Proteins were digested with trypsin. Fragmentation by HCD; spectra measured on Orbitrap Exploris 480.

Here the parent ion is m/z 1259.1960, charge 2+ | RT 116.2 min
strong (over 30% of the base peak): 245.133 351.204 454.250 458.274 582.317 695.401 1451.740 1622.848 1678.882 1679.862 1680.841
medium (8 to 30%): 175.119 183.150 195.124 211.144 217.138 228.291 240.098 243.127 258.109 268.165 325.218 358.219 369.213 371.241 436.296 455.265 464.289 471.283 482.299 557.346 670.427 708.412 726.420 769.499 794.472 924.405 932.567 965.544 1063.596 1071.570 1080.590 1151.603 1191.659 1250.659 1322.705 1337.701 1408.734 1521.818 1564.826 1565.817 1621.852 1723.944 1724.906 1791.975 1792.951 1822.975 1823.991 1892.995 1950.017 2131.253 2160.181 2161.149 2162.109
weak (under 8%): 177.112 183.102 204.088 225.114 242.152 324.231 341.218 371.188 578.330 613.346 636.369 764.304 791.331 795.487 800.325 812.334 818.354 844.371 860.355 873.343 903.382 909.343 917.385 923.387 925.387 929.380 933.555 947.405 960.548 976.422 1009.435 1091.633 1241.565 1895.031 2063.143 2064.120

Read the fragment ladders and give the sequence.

The uncharged mass of the precursor at m/z 1259.1960 (2+) is 2516.377 Da.

Start at 19.018 (water plus a proton) and follow the y series from the C-terminus:
y1 175.119: +156.101 = R
y3 371.241: +196.122 = a gap, perhaps P + V
y4 458.274: +87.033 = S
y5 557.346: +99.072 = V
y6 670.427: +113.081 = L/I
y7 769.499: +99.072 = V
y8 932.567: +163.068 = Y
y9 1063.596: +131.029 = M
y10 1191.659: +128.063 = Q
y11 1322.705: +131.046 = M
y12 1451.740: +129.035 = E
y13 1564.826: +113.086 = L/I
y14 1621.852: +57.026 = G
y15 1678.882: +57.030 = G
y16 1791.975: +113.093 = L/I
y(n) 2063.143: +271.168 = a gap, not read here
y(n) 2160.181: +97.038 = P
Between the last y ion and the whole peptide (MH+): 357.20 = a gap, not read here

Starting from a proton (1.007), the b series reads from the N-terminus:
b2 245.133: +244.126 = a gap, perhaps F + P, or L/I + M
b3 358.219: +113.086 = L/I
b4 455.265: +97.046 = P
b(n) 726.420: +271.155 = a gap, not read here

Result: <gap 244.126>LP<gap 271.155>LGGLEMQMYVLVS<gap 196.122>R, incomplete where a mass is shown. L stands for leucine or isoleucine, which have the same mass.

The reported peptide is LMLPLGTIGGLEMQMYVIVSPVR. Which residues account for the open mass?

- LM: calculated 244.125, observed 244.126
- LGT: calculated 271.153, observed 271.155
- PV: calculated 196.121, observed 196.122
The peptide's calculated mass is 2516.357 Da.

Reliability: 0.90
Labelled peaks: y1 at 175.119, a2 at 217.138, b2 at 245.133, internal PLG at 268.165, internal LPL at 324.231, internal IGGL at 341.218, b3 at 358.219, internal PLGT at 369.213, y3 at 371.241, b4 at 455.265, y4 at 458.274, internal PLGTI at 482.299, y5 at 557.346, y6 at 670.427, b7-H2O at 708.412, b7 at 726.420, y7 at 769.499, y8 at 932.567, y9 at 1063.596, y20-H2O++ at 1071.570, y20++ at 1080.590, y10 at 1191.659, precursor-NH3++ at 1250.659, y11 at 1322.705, y12 at 1451.740, y13 at 1564.826, y13 isotope at 1565.817, y14 at 1621.852, y14 isotope at 1622.848, y15 at 1678.882, y16 at 1791.975, y17 at 1892.995, y18 at 1950.017, y19 at 2063.143, y20 at 2160.181